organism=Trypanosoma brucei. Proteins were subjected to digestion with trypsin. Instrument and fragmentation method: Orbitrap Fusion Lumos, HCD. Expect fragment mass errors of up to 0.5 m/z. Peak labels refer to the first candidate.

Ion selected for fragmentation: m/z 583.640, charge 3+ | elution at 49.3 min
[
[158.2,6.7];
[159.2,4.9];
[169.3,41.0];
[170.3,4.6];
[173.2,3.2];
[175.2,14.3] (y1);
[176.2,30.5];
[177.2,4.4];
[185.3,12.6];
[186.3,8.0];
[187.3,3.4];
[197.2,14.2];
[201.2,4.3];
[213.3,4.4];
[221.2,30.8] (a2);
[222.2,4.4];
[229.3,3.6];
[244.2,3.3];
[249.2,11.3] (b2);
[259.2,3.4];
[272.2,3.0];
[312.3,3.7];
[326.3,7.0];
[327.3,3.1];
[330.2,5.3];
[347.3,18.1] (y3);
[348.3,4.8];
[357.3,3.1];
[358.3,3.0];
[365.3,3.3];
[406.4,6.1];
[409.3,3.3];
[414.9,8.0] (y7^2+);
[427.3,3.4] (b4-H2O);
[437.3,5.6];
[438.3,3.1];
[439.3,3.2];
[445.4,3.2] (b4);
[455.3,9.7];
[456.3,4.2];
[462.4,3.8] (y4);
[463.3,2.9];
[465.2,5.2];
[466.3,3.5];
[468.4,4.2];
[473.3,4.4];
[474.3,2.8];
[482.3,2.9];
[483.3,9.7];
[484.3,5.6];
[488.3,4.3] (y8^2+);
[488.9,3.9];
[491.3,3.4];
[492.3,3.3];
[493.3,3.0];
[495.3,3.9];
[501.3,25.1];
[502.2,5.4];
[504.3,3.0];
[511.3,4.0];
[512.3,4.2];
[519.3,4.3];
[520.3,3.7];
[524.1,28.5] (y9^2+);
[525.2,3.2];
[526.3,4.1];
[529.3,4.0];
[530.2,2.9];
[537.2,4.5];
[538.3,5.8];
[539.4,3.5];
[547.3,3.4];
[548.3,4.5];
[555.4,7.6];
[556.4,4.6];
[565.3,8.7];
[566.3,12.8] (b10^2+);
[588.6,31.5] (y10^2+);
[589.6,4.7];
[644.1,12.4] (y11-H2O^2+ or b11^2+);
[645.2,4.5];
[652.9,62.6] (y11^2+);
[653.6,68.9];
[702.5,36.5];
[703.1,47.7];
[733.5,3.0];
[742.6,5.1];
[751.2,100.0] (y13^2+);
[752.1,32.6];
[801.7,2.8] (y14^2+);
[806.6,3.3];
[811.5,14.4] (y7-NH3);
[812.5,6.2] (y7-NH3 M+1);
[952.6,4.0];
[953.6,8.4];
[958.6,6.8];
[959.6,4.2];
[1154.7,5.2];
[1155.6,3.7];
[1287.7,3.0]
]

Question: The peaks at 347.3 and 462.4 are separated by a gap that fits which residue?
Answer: The distance between the peaks is 115.1, which fits the residue mass of aspartate (D), 115.0.

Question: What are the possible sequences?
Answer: FTPVEEAFPLRDTAR - firm, 99%

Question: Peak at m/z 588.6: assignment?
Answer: mz=588.6; ion=y10^2+; description=the last 10 residues (EAFPLRDTAR), charge 2+

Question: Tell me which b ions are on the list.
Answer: b2, b4 and b10.